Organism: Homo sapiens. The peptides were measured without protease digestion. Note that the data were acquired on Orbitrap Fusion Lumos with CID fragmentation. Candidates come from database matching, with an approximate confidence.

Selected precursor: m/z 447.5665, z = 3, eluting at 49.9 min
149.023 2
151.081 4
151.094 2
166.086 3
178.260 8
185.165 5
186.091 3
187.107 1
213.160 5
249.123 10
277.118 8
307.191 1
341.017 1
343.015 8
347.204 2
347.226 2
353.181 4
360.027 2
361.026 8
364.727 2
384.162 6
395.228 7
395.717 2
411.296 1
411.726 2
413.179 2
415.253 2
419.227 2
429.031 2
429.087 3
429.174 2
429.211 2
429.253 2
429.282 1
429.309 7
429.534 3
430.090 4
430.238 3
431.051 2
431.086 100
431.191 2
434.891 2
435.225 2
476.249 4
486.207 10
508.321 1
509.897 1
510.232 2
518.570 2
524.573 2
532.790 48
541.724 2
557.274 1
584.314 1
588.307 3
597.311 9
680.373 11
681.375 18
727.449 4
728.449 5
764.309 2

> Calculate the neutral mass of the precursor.
1339.678 Da, from (m/z − 1.00728) × 3.

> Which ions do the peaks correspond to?
347.204 y5 2+; 411.726 y6 2+ +E; 476.249 y7 2+ +E; 532.790 y8 2+ +I; 597.311 y9 2+ +E; 277.118 b2 +FE; 588.307 y9-H2O 2+; 249.123 a2

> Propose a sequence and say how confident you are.
1) FEIEELNRKY (prob. 0.99)

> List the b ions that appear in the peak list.
b2.

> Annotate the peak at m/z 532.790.
The peak at m/z 532.790 is the ion y8 2+, which here means the last 8 residues (IEELNRKY), charge 2+.

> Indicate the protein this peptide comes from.
Laminin subunit gamma-1 (LAMC1, P11047), residues 1227 to 1236.